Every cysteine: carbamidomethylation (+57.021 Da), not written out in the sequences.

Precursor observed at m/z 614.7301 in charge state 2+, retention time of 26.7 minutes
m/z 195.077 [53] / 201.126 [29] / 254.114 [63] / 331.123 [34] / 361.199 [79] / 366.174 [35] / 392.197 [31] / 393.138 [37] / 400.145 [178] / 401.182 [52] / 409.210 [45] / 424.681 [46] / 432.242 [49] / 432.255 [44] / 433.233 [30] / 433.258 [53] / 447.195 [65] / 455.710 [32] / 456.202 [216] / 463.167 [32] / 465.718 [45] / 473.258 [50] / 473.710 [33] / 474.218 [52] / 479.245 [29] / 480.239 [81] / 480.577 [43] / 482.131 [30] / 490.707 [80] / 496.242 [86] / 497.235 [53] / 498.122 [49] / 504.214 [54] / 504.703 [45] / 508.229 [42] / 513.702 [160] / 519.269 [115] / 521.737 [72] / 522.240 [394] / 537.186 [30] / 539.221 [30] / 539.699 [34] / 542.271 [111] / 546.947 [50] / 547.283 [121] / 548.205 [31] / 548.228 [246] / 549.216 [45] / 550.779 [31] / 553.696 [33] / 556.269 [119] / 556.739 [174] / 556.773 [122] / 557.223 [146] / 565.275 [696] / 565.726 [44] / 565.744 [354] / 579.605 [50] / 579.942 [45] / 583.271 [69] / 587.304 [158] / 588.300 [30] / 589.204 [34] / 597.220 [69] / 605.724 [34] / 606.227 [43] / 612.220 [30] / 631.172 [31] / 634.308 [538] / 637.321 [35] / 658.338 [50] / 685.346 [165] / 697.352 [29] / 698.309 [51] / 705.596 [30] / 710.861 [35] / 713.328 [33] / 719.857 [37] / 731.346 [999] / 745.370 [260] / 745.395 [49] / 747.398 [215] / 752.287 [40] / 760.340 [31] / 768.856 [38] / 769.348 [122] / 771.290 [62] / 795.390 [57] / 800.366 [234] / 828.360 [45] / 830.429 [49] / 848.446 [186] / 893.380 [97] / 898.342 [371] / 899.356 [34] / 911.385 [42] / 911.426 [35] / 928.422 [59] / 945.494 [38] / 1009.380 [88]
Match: DSQS[+79.9663]PDSAWR
Certainty: 0.99
Mods: phosphorylation on S4
Calculated monoisotopic mass: 1227.4557 Da
Mass error: -8.2 ppm
Matched intensity: 32%
Backbone bonds with an ion: 7 of 9
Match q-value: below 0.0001
Stretches of unproven order: P5-D6, W9-R10
Peak identities:
m/z 361.199: y2 +WR
m/z 432.242: y3 +A
m/z 519.269: y4 +S
m/z 731.346: y6 +PD
m/z 366.174: y6(2+)
m/z 898.342: y7 +S[+79.9663]
m/z 513.702: y8(2+) +Q
m/z 557.223: y9(2+) +S
m/z 331.123: b3 +DSQ
m/z 498.122: b4 +S[+79.9663]
m/z 713.328: y6-H2O
m/z 800.366: y7-H3PO4
m/z 928.422: y8-H3PO4
m/z 1009.380: y8-NH3
m/z 504.703: y8-H2O(2+)
m/z 508.229: y9-H3PO4(2+)
m/z 400.145: b4-H3PO4
m/z 612.220: b6-H3PO4
m/z 565.744: precursor-H3PO4(2+)
m/z 605.724: precursor-H2O(2+)
m/z 606.227: precursor-NH3(2+)

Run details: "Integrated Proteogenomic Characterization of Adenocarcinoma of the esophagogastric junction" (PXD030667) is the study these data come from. Organism(s): Homo sapiens. Proteolytic enzyme: trypsin. Mass spectrometer: autoflex.